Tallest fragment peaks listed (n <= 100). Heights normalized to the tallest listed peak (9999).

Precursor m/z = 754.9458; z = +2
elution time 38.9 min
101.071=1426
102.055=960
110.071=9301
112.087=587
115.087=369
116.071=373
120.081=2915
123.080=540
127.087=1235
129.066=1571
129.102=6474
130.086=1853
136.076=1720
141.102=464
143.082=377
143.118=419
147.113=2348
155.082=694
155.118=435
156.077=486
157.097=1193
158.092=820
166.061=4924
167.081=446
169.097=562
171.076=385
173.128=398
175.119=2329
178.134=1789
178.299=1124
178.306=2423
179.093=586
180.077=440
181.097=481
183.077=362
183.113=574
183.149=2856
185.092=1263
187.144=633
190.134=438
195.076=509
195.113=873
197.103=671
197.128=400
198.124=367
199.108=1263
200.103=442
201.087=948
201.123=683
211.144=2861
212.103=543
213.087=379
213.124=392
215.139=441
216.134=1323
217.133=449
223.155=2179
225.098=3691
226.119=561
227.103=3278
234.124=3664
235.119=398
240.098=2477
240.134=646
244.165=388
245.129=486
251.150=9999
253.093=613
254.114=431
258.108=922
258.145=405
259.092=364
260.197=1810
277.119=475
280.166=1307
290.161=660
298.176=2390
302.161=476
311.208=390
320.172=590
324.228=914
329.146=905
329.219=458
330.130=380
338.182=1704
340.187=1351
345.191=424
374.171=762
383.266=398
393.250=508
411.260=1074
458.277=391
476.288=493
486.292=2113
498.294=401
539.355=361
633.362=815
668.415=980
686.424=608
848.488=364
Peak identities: {"y1 +K": 147.113, "y2 +L": 260.197, "y4 +PE": 486.292, "y5 +F": 633.362, "y7 +SK": 848.488, "b2 +IH": 251.150, "b3 +S": 338.182, "y1-H2O": 129.102, "y1-NH3": 130.086, "b3-H2O": 320.172, "a2": 223.155, "internal-SPI-H2O": 280.166, "internal-SPI": 298.176, "internal-LSK-H2O": 311.208, "internal-PIL": 324.228, "internal-LSK": 329.219, "internal-PEL": 340.187, "internal-FPE": 374.171, "internal-SPIL": 411.260, "internal-LSKF": 476.288, "internal-PILSK": 539.355, "internal-PILSKF": 686.424, "imm. E": 102.055, "imm. H": 110.071, "imm. F": 120.081}
Plausible peptides:
* IHSPILSKFPELK: 98%
PTMs: none
Chemical formula: C72H117N17O18
Calculated monoisotopic mass: 1507.8762 Da
Precursor error: +0.5 ppm
Matched intensity: 43%
Neutral mass: 1507.877 Da
Stretches of unproven order: I1-H2, P4-L6, S7-K8, P10-E11

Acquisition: The sample was taken from Scylla paramamosain. Digest: trypsin. The peptide ions were fragmented by HCD; the mass spectrometer was Orbitrap Fusion Lumos.